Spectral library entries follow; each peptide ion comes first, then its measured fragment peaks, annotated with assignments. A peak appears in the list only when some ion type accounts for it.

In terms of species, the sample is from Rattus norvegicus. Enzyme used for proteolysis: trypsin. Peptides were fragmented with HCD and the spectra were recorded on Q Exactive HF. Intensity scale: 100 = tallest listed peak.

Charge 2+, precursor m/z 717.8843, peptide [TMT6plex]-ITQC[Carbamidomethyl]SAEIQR
1. (101.0714, 6) [immonium Q]
2. (112.0868, 9) [immonium R-NH3]
3. (158.0924, 8) [y1-NH3]
4. (175.1192, 69) [y1]
5. (230.1706, 100) [tag ion]
6. (242.1497, 9) [IQ internal]
7. (286.1521, 23) [y2-NH3]
8. (303.1782, 7) [y2]
9. (315.2590, 38) [a1]
10. (343.2552, 68) [b1]
11. (416.2608, 29) [y3]
12. (444.3011, 17) [b2]
13. (572.3605, 14) [b3]
14. (703.3777, 13) [y6]
15. (708.8901, 14) [parent-H2O(2+)]
16. (709.3713, 26) [parent-NH3(2+)]
17. (732.3943, 14) [b4]
18. (819.4185, 13) [b5]
19. (863.4021, 17) [y7]
20. (873.4234, 9) [b6-NH3]
21. (890.4683, 13) [b6]
22. (991.4738, 20) [y8]
23. (1019.5045, 69) [b7]
24. (1092.5120, 72) [y9]
25. (1114.5741, 8) [b8-H2O]
26. (1132.5906, 16) [b8]
27. (1260.6445, 15) [b9]
Conf.: 99%

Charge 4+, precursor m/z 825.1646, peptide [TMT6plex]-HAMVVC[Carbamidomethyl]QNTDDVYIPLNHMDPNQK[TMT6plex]
1. (101.0714, 7) [immonium Q]
2. (110.0718, 8) [immonium H]
3. (133.0432, 15) [immonium C(cam)]
4. (136.0756, 11) [immonium Y]
5. (216.0975, 5) [NT internal]
6. (230.1704, 14) [tag ion]
7. (285.1582, 7) [b3(2+)]
8. (289.0966, 13) [C[Carbamidomethyl]Q internal]
9. (325.1884, 7) [PLN internal]
10. (330.1314, 6) [DDV internal]
11. (334.6916, 22) [b4(2+)]
12. (367.2301, 10) [b1]
13. (376.2759, 13) [y1]
14. (378.1664, 5) [DVY internal]
15. (384.2244, 9) [b5(2+)]
16. (438.2666, 13) [b2]
17. (462.2473, 6) [PLNH internal]
18. (464.2414, 8) [b6(2+)]
19. (493.1919, 6) [DDVY internal]
20. (504.3327, 6) [y2]
21. (528.2746, 6) [b7(2+)]
22. (549.7787, 6) [y7(2+)]
23. (569.3077, 40) [b3]
24. (585.2900, 9) [b8(2+)]
25. (606.8037, 8) [y8(2+)]
26. (635.8208, 7) [b9(2+)]
27. (640.3837, 6) [a4]
28. (668.3773, 67) [b4]
29. (703.3607, 12) [y10-NH3(2+)]
30. (708.3116, 19) [PLNHMD internal]
31. (711.8738, 100) [y10(2+)]
32. (715.4314, 74) [y4]
33. (742.3307, 12) [b11-NH3(2+)]
34. (750.8428, 21) [b11(2+)]
35. (767.4454, 70) [b5]
36. (830.4564, 21) [y5]
37. (849.9476, 17) [y12(2+)]
38. (899.4797, 11) [y13(2+)]
39. (927.4764, 16) [b6]
40. (956.9935, 5) [y14(2+)]
41. (961.4987, 16) [y6]
42. (1014.5079, 9) [y15(2+)]
43. (1055.5327, 13) [b7]
44. (1098.5608, 13) [y7]
45. (1422.7386, 26) [y10]
Conf.: 99%